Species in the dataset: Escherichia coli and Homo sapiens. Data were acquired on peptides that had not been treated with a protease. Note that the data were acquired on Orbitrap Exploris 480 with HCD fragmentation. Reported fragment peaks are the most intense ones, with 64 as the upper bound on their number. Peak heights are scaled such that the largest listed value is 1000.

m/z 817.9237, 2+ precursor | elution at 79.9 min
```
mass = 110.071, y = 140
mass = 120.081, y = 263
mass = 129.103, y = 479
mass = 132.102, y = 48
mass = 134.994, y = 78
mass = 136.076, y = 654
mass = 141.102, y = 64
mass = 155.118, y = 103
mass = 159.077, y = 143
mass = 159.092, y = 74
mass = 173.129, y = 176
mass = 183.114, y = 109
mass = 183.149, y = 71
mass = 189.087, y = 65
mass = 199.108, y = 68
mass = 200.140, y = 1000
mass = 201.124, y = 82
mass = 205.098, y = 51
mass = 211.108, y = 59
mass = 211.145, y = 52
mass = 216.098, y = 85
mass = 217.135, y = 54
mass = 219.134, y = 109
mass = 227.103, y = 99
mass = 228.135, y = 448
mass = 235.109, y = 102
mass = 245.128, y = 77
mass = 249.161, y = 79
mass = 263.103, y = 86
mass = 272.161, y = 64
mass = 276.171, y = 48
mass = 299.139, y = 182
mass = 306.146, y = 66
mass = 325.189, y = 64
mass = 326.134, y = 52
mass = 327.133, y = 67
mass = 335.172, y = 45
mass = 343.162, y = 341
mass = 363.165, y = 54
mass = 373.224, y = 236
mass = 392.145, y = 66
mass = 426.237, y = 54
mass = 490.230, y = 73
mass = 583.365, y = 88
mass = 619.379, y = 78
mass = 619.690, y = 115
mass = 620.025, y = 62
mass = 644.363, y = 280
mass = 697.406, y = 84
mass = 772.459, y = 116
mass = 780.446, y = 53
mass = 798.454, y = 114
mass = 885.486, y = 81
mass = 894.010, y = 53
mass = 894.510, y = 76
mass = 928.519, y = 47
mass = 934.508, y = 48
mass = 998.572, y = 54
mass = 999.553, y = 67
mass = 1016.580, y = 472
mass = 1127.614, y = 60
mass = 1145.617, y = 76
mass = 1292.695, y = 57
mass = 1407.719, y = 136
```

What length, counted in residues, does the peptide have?
14 residues in total.

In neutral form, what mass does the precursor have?
Mass (neutral) 1633.833 Da, computed as (m/z − 1.00728) × 2.

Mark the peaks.
120.08 [immonium F], 132.10 [y1], 183.15 [PI-CO internal], 189.09 [TS internal], 199.11 [EP-CO internal], 200.14 [a2], 201.12 [y2-H2O], 211.11 [b2-NH3], 211.15 [PI internal], 216.10 [NT internal], 217.14 [PF-CO internal], 219.13 [y2], 227.10 [EP internal], 228.14 [b2], 235.11 [DF-CO internal], 245.13 [PF internal], 263.10 [DF internal], 276.17 [FK internal], 325.19 [PIN internal], 326.13 [b3-NH3], 343.16 [b3], 373.22 [PFK internal], 392.15 [DFE internal], 426.24 [PINT internal], 490.23 [b4], 583.37 [PFKPI internal], 644.36 [y6], 697.41 [PFKPIN internal], 772.46 [y7], 998.57 [y9-H2O], 999.55 [y9-NH3], 1016.58 [y9], 1127.61 [y10-H2O], 1145.62 [y10], 1292.70 [y11], 1407.72 [y12]

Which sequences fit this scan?
1. NIDFEPFKPINTSL (very strong)

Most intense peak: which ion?
The signal at m/z 200.140 corresponds to a2, namely the first 2 residues (NI), charge 1+, minus CO.

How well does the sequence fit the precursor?
The calculated m/z is 817.9249, so the error is -1.4 ppm.